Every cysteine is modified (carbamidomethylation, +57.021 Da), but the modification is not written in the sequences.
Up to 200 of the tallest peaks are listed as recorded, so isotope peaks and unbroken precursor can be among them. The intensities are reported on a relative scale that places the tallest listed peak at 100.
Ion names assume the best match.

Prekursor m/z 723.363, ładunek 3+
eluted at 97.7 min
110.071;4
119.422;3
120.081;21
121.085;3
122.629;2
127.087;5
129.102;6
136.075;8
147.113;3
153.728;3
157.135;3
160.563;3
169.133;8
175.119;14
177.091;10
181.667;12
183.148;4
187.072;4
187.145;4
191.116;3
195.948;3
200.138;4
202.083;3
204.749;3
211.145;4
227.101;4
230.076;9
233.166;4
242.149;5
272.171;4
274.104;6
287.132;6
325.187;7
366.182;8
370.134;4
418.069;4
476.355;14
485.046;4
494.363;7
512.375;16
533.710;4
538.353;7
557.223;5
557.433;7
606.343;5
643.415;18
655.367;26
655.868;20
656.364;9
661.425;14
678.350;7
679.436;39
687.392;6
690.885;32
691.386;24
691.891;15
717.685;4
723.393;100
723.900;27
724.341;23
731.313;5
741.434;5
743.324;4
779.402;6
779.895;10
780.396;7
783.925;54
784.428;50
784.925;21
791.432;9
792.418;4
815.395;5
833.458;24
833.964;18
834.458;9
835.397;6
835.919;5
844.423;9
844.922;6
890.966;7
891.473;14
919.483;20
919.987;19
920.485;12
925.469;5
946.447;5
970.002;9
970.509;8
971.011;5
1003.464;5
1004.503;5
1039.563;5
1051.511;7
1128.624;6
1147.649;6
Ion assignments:
  175.119 y1
  272.171 y2
  741.434 y6
  655.367 y12 2+
  690.885 y13 2+
  783.925 y14 2+
  833.458 y15 2+
  890.966 y16 2+
  919.483 y17 2+
  970.002 y18 2+
  230.076 b2
  1039.563 y9-NH3
  370.134 b4-H2O
  202.083 a2
  717.685 precursor-NH3 3+
  274.104 internal-TGD
  325.187 internal-AGPV
  655.868 y12 2+ M+1
  656.364 y12 2+ M+2
  691.386 y13 2+ M+1
  691.891 y13 2+ M+2
  784.428 y14 2+ M+1
  784.925 y14 2+ M+2
  833.964 y15 2+ M+1
  891.473 y16 2+ M+1
  919.987 y17 2+ M+1
  920.485 y17 2+ M+2
  970.509 y18 2+ M+1
  971.011 y18 2+ M+2
Call: DNTGDVWAGPVSLDELARPR (high)
PTMs: none
Calculated monoisotopic mass: 2167.0658 Da
Cleavages seen: 10 of 19
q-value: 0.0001
Organism: Mycobacterium tuberculosis
Neutral mass: 2167.067 Da
Order not fixed by the main ion series: D1-N2, G9-D14, E15-R18

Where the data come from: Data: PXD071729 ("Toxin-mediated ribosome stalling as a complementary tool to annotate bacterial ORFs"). The sample was obtained from Mycobacterium tuberculosis H37Rv. Protein cleavage by trypsin. MS instrument: Orbitrap Eclipse.